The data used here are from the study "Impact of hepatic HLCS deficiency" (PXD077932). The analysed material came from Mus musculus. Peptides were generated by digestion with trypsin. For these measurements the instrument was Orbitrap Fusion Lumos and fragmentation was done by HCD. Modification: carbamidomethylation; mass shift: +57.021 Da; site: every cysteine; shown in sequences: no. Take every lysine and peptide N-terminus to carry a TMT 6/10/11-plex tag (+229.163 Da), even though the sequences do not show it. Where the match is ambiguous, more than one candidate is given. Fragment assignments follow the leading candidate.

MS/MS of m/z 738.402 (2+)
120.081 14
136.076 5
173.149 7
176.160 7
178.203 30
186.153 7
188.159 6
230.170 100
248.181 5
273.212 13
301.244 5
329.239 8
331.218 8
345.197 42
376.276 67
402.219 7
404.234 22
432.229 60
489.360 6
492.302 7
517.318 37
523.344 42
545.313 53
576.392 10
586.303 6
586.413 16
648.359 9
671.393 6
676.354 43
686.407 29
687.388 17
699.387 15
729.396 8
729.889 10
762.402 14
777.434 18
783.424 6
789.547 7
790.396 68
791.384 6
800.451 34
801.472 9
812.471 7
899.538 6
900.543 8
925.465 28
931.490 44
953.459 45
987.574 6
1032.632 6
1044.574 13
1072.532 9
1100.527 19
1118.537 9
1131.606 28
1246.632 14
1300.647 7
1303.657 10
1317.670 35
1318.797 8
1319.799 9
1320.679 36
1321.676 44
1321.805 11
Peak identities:
| m/z | ion |
|---|---|
| 376.28 | y1+ |
| 523.34 | y2+ |
| 686.41 | y3+ |
| 800.45 | y4+ |
| 931.49 | y5+ |
| 1044.57 | y6+ |
| 1131.61 | y7+ |
| 345.20 | b1+ |
| 432.23 | b2+ |
| 545.31 | b3+ |
| 676.35 | b4+ |
| 790.40 | b5+ |
| 953.46 | b6+ |
| 1100.53 | b7+ |
| 783.42 | y4-NH3+ |
| 404.23 | a2+ |
| 517.32 | a3+ |
| 648.36 | a4+ |
| 762.40 | a5+ |
| 925.47 | a6+ |
| 1072.53 | a7+ |
| 729.40 | p-H2O++ |
| 729.89 | p-NH3++ |
| 120.08 | imm(F) |
| 136.08 | imm(Y) |
| 230.17 | intact tag |
Plausible peptides:
- DSIMNYFK | confident, 99%
Theoretical neutral mass: 1474.7896 Da; Matched intensity: 66%; Backbone bonds with an ion: 7 of 7; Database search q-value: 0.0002; From protein: Peroxisomal carnitine O-octanoyltransferase (Crot, Q9DC50); Taxon: Mus musculus; Residues whose order the peaks leave open: none